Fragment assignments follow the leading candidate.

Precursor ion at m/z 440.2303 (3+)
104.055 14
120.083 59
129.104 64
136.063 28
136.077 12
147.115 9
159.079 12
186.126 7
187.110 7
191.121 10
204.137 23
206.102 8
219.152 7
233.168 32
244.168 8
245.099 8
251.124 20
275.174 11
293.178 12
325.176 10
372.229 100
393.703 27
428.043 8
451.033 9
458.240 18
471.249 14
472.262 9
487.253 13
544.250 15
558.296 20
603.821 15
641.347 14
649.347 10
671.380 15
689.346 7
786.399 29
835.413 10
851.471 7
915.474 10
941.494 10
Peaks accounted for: {"641.347": "y5", "941.494": "y8 +SNV", "471.249": "y8(2+)", "251.124": "a2", "104.055": "Imm-M", "120.083": "Imm-F"}
Putative IDs:
#1 MFVSNVSHELR [60%]
Measured neutral mass: 1317.669 Da

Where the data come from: Conditions of this sample: material: bacterial cells; medium: meat simulation medium; time: exponential growth phase. Digestion: trypsin. Measured on Q Exactive HF-X (HCD).